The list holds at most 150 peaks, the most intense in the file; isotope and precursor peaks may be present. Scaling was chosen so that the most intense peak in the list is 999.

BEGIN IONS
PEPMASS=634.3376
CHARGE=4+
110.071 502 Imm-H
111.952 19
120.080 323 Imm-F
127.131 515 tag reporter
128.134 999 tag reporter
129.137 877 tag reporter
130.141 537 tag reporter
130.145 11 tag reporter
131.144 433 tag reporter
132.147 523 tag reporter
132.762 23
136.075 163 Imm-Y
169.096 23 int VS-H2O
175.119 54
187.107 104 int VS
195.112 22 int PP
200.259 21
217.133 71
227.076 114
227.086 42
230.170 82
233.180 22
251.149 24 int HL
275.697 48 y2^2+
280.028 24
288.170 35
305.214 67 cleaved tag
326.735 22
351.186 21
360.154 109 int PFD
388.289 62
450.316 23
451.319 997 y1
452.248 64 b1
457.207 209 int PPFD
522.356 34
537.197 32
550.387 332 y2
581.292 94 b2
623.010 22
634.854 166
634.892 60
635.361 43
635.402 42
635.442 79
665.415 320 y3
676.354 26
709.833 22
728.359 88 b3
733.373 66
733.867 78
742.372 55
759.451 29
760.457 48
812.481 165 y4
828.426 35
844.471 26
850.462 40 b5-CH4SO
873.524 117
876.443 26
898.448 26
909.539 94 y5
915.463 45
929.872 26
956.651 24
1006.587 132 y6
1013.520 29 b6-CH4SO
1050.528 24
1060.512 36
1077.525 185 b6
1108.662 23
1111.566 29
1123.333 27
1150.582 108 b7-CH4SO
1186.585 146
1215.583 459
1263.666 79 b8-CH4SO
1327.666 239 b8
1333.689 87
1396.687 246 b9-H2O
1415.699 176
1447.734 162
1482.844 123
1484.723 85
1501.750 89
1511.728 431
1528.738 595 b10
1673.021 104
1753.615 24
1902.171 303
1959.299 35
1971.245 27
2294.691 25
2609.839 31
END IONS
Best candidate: [TMTpro]-M[Oxidation]EFVSYHLSNPPFDVK[TMTpro], high, 99%
Mods: a TMTpro tag on the N-terminus, oxidation on M1 and a TMTpro tag on K16
Elemental formula: C105[13C]14H178N22[15N]4O32S
Calculated monoisotopic mass: 2533.3172 Da
Mass error: +1.6 ppm
Matched intensity: 69%
Backbone bonds with an ion: 11 of 15
Order not fixed by the main ion series: V4-Y6, H7-L8, S9-N10

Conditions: Cleaved with trypsin. Recorded on Orbitrap Exploris 480. Fragment m/z values are singly charged equivalents where a charge could be assigned, and as recorded otherwise.